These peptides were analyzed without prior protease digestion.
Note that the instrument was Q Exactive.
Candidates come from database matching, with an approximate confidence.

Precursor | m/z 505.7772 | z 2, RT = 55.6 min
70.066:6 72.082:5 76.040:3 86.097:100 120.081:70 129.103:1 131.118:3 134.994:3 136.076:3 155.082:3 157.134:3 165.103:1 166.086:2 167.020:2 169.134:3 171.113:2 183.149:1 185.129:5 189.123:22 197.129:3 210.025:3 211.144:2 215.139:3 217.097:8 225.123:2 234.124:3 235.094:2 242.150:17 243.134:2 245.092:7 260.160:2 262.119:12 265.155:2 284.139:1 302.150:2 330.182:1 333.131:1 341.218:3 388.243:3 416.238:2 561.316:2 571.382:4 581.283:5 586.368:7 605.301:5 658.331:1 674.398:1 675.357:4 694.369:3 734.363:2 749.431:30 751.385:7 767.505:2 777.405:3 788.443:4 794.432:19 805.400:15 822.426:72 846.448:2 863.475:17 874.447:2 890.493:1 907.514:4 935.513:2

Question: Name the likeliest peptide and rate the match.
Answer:
1. FNYRLGALG (high)

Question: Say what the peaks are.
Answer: 76.040 y1; 189.123 y2; 260.160 y3; 586.368 y6; 749.431 y7; 863.475 y8; 262.119 b2; 581.283 b4; 694.369 b5; 751.385 b6; 822.426 b7; 935.513 b8; 171.113 y2-H2O; 242.150 y3-H2O; 846.448 y8-NH3; 245.092 b2-NH3; 734.363 b6-NH3; 805.400 b7-NH3; 234.124 a2; 794.432 a7; 907.514 a8; 157.134 int(AL-CO); 185.129 int(AL); 86.097 imm. L/I; 120.081 imm. F; 136.076 imm. Y

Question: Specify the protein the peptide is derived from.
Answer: Uncharacterized protein (GEV33_014461, A0A8J6H5M8), residues 2193 to 2201; the same sequence is also encoded elsewhere (other genes: 1).

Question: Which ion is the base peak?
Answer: Peak m/z 86.097 -> imm. L/I: the immonium ion of leucine or isoleucine.

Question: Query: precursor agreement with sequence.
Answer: Theoretical m/z 505.7745; mass error +5.3 ppm.

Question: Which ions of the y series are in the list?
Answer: y1, y2, y3, y6, y7 and y8.